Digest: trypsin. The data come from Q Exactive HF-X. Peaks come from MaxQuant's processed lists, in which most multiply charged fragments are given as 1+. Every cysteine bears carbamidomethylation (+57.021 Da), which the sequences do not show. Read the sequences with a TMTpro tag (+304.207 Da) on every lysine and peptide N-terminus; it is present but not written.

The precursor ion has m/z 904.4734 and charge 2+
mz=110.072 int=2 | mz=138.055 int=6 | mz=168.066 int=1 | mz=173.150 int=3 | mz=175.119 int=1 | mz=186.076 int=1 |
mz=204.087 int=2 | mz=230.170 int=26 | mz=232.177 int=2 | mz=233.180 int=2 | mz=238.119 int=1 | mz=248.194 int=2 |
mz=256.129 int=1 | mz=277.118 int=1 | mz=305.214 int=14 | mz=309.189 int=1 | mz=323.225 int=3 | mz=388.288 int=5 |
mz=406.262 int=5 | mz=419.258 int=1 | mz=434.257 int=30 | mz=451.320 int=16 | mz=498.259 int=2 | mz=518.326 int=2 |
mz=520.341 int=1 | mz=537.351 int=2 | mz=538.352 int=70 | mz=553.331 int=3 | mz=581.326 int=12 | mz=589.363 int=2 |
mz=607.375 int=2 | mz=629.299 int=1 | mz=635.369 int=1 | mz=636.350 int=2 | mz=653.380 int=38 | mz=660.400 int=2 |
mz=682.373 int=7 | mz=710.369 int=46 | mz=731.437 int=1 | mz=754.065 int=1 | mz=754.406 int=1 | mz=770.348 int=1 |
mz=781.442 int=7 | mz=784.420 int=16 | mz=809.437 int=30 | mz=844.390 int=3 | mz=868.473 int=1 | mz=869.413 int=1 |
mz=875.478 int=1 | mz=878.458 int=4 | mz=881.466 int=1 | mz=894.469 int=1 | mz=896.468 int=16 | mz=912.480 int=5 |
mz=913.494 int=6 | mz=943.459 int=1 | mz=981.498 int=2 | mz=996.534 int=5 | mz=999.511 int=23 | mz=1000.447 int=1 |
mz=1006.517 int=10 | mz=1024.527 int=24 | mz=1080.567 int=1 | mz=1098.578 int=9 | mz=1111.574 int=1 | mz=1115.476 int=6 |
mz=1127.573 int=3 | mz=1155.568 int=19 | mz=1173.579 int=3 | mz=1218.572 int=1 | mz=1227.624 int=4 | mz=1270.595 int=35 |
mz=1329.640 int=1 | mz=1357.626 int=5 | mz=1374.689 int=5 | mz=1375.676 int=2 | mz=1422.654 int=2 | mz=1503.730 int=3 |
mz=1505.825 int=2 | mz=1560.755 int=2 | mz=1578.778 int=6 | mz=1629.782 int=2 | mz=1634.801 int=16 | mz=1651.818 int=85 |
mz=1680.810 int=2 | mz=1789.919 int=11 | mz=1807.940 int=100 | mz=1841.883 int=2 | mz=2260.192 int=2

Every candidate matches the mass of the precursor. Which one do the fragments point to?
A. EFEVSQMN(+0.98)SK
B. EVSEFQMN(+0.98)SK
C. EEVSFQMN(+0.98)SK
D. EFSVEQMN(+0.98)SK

A, EFEVSQMN(+0.98)SK. The matched b and y ions number 18 for A, 12 for B, 12 for C and 14 for D.

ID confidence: 99%
Marked peaks:
- 277.118: int FE
- 305.214: tag ion
- 406.262: a1
- 434.257: b1
- 451.320: y1
- 520.341: y2-18
- 538.352: y2
- 553.331: a2
- 581.326: b2
- 635.369: y3-18
- 636.350: y3-17
- 653.380: y3
- 682.373: a3
- 710.369: b3
- 781.442: a4
- 784.420: y4
- 809.437: b4
- 868.473: a5
- 878.458: b5-18
- 894.469: y5-18
- 896.468: b5
- 912.480: y5
- 981.498: y6-18
- 996.534: a6
- 999.511: y6
- 1006.517: b6-18
- 1024.527: b6
- 1080.567: y7-18
- 1098.578: y7
- 1127.573: a7
- 1155.568: b7
- 1227.624: y8
- 1270.595: b8
- 1329.640: a9
- 1357.626: b9
- 1374.689: y9
- 1807.940: precursor